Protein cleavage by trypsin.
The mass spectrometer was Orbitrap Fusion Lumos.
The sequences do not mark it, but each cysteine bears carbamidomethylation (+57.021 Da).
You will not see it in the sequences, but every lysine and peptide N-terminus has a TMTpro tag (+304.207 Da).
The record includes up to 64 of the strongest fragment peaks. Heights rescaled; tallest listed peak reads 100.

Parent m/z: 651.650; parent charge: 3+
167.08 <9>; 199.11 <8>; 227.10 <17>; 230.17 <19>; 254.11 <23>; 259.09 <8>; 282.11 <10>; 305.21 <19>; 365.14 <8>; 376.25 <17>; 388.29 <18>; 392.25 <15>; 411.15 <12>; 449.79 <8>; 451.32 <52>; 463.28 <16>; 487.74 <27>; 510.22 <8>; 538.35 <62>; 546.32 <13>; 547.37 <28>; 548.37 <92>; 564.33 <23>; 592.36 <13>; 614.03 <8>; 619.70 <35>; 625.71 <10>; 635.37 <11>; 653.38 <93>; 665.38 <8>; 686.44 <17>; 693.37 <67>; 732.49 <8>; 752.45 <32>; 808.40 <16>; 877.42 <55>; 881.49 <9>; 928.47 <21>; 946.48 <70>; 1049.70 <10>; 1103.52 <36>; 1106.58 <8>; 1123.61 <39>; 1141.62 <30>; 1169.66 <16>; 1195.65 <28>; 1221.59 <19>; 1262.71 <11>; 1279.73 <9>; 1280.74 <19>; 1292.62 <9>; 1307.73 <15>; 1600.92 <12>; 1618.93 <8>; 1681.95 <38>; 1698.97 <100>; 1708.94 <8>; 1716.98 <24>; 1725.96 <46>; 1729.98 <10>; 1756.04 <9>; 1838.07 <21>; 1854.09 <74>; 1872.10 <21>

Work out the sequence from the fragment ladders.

Precursor (3+) at m/z 651.650: neutral mass 1951.928 Da.

y series, reading in from the C-terminus, initial value water plus a proton (19.018):
y1 451.32: +432.30 = K(+304.21)
y2 538.35: +87.03 = S
y3 653.38: +115.03 = D
y4 752.45: +99.07 = V
y5 881.49: +129.04 = E
From the last y ion to the whole peptide (MH+): 1071.45 = a gap, left open

With a proton (1.007) as the starting point, the b ladder from the N-terminus reads:
b1 376.25: +375.24 = A with the terminal +304.21
b2 463.28: +87.03 = S
b3 564.33: +101.05 = T
b4 693.37: +129.04 = E
b5 808.40: +115.03 = D

The complement of y 881.49 lies 264.05 from b 808.40: a gap, left open

Combined: ASTED<gap 264.05>EVDSK. These steps give only the mass of each gap.

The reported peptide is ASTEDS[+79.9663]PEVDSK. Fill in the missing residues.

- S[+79.9663]P: calculated 264.051, observed 264.05
The whole peptide comes to 1951.927 Da, against 1951.928 measured.

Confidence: 0.99
Peak assignments:
- y3, 653.38
- b4, 693.37
- y2, 538.35
- b6-98, 877.42
- y1, 451.32
- b8-98, 1103.52
- y4, 752.45
- b3, 564.33
- intact tag, 305.21
- b1, 376.25
- b2, 463.28
- b5, 808.40
- b3-18, 546.32
- y3-18, 635.37
- y5, 881.49
- a4, 665.38